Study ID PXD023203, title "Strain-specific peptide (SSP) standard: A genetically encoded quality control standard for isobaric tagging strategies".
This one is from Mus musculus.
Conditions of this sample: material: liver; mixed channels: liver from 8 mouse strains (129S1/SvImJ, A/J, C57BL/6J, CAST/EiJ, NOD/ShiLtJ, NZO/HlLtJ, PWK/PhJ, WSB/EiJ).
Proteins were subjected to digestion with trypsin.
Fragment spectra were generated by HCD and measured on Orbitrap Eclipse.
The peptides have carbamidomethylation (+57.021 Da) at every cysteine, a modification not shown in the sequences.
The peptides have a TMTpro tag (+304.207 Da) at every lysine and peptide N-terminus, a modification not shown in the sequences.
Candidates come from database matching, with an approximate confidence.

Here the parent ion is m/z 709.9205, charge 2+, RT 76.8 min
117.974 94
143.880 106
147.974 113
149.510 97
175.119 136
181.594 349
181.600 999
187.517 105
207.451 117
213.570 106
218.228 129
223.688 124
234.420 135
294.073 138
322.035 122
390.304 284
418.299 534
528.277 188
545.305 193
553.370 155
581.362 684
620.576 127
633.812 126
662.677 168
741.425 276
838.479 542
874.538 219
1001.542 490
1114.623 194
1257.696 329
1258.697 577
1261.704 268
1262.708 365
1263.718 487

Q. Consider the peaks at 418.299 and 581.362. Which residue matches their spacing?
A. The spacing of 163.063 matches tyrosine (Y), whose residue mass is 163.063.

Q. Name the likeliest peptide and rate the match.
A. IYPPVPSVSR 99%

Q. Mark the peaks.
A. 175.119 y1 | 390.304 a1 | 418.299 b1 | 528.277 y5-17 | 545.305 y5 | 553.370 a2 | 581.362 b2 | 741.425 y7 | 838.479 y8 | 874.538 b5 | 1001.542 y9

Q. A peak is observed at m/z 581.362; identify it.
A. It is b2 at m/z 581.362: the first 2 residues (IY), charge 1+.